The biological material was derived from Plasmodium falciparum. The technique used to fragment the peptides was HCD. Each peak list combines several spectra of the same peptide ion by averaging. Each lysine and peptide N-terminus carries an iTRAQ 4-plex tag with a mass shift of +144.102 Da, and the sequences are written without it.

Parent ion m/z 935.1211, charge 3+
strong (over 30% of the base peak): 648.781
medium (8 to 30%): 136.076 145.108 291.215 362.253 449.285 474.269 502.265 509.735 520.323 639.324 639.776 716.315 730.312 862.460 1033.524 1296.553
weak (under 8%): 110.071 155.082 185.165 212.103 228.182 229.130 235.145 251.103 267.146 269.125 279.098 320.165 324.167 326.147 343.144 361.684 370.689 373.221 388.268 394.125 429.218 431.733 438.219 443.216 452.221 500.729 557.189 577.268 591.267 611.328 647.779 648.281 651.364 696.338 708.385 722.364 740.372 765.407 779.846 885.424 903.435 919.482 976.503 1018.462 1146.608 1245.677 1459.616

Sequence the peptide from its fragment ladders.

Neutral mass 2802.341 Da (precursor m/z 935.1211, 3+).

y series, C-terminal residue first, counted from water plus a proton (19.018):
y1 291.215: +272.197 = K(+144.10)
y2 362.253: +71.038 = A
y3 449.285: +87.032 = S
y4 520.323: +71.038 = A
y5 651.364: +131.041 = M
y6 708.385: +57.021 = G
y7 765.407: +57.022 = G
y8 862.460: +97.053 = P
y9 919.482: +57.022 = G
y10 976.503: +57.021 = G
y11 1033.524: +57.021 = G
y12 1146.608: +113.084 = L/I
y13 1245.677: +99.069 = V
Delta mass, final y ion to intact peptide (MH+): 1557.67 = a stretch that the mass alone does not identify

We read the b series from the N-terminus, starting from a proton (1.007):
b2 373.221: +372.214 = a gap (could be D + L/I, or E + V, or M + P, after taking off the terminal +144.10, in either order)
b3 502.265: +129.044 = E
b4 639.324: +137.059 = H
b5 740.372: +101.048 = T
b6 903.435: +163.063 = Y
b7 1018.462: +115.027 = D
b9 1296.553: +278.091 = a gap (could be D + Y, or F + M, or M + M(+15.99), in either order)
b10 1459.616: +163.063 = Y

The complement of y 1245.677 lies 99.06 from b 1459.616: V

Combined: <gap 372.214>EHTYD<gap 278.091>YVVLGGGPGGMASAK. These steps give only the mass of each gap. L stands for leucine or isoleucine, which have the same mass.

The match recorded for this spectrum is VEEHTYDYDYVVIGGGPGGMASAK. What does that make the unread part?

The gap of 372.214 is [+144.1021]-VE, calculated 372.213.
The gap of 278.091 is YD, calculated 278.090.
Peptide mass: 2802.341 Da (calculated).

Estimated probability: 99%
Fragment assignments: y1 at 291.215; y2 at 362.253; y3 at 449.285; y4 at 520.323; y5 at 651.364; y6 at 708.385; y7 at 765.407; y8 at 862.460; y8 2+ at 431.733; y9 at 919.482; y10 at 976.503; y11 at 1033.524; y12 at 1146.608; y13 at 1245.677; b2 at 373.221; b3 at 502.265; b4 at 639.324; b4 2+ at 320.165; b5 at 740.372; b5 2+ at 370.689; b6 at 903.435; b6 2+ at 452.221; b7 at 1018.462; b7 2+ at 509.735; b8 2+ at 591.267; b9 at 1296.553; b9 2+ at 648.781; b10 at 1459.616; b10 2+ at 730.312; b11 2+ at 779.846; b5-H2O at 722.364; b5-H2O 2+ at 361.684; b6-H2O at 885.424; b6-H2O 2+ at 443.216; b7-H2O 2+ at 500.729; b9-H2O 2+ at 639.776; a3 at 474.269; a4 at 611.328; internal-GP at 155.082; internal-GGP at 212.103; internal-YD-CO at 251.103; internal-GGGP at 269.125; internal-YD at 279.098; internal-PGGM at 343.144; internal-DYD at 394.125; internal-YDYD at 557.189; imm(H) at 110.071; imm(Y) at 136.076; whole tag at 145.108